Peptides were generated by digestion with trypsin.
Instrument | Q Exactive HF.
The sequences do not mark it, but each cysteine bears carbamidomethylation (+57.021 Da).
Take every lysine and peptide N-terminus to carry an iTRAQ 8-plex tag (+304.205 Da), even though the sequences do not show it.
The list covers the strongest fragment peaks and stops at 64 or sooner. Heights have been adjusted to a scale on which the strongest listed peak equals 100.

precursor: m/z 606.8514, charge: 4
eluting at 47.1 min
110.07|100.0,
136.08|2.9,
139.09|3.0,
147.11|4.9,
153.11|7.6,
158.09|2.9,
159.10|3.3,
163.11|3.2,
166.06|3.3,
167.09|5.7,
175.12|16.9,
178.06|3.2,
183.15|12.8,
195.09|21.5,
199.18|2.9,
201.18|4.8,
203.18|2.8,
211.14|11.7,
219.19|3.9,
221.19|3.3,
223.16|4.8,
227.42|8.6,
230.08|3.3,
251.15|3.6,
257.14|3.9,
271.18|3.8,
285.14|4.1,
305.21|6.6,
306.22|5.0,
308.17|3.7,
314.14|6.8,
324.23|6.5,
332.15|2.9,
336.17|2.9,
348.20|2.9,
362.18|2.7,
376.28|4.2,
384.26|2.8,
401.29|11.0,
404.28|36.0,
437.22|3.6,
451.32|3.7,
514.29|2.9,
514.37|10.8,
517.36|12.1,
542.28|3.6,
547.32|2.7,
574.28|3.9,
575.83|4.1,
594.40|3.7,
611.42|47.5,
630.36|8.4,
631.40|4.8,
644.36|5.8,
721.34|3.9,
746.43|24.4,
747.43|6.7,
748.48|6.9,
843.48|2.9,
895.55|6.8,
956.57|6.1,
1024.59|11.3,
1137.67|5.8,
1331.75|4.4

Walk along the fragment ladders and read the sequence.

The precursor is at m/z 606.8514, its charge is 4+, and its neutral mass is 2423.376 Da.

y ladder, starting at 19.018 for water plus a proton, read from the C-terminus:
y1 175.12: +156.10 = R
y3 401.29: +226.17 = perhaps L/I + L/I
y4 514.37: +113.08 = L/I
y5 611.42: +97.05 = P
y6 748.48: +137.06 = H
y7 895.55: +147.07 = F
y8 1024.59: +129.04 = E
y9 1137.67: +113.08 = L/I
y11 1331.75: +194.08 = maybe G + H; order not shown
What remains between the final y ion and the whole peptide (MH+)? 1092.63 = a stretch of undetermined residues

b ions read from the N-terminal end; the starting point is a proton (1.007):
b1 404.28: +403.27 = V with the terminal +304.21
b2 517.36: +113.08 = L/I
b3 631.40: +114.04 = N
b4 746.43: +115.03 = D
b5 843.48: +97.05 = P
b6 956.57: +113.09 = L/I

From b 956.57, y 1331.75 and the neutral mass: 137.07 = H

From these steps alone: VLNDPLH(194.08 Da)LEFHPL(226.17 Da)R. L is written for L/I.

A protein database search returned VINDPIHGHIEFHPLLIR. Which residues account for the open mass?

GH accounts for the 194.08 gap (calc. 194.080).
LI accounts for the 226.17 gap (calc. 226.168).
Calculated mass 2423.374 Da; observed 2423.376 Da.

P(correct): 0.99
Assignments: y1 = 175.12, y3 = 401.29, y4 = 514.37, y5 = 611.42, y5²⁺ = 306.22, y6 = 748.48, y7 = 895.55, y8 = 1024.59, y9 = 1137.67, y11 = 1331.75, b1 = 404.28, b2 = 517.36, b3 = 631.40, b4 = 746.43, b5 = 843.48, b6 = 956.57, b7²⁺ = 547.32, b8²⁺ = 575.83, b9²⁺ = 644.36, y1-NH3 = 158.09, y2-NH3 = 271.18, y3-NH3 = 384.26, y5-NH3 = 594.40, a1 = 376.28, internal HG-CO = 167.09, internal PI-CO = 183.15, internal HG = 195.09, internal PI = 211.14, internal ND = 230.08, internal FH-CO = 257.14, internal FH = 285.14, internal IHG = 308.17, internal PLL = 324.23, internal HGH = 332.15, internal PIH = 348.20, internal GHIE = 437.22, internal PIHGH = 542.28, imm(H) = 110.07, tag ion = 305.21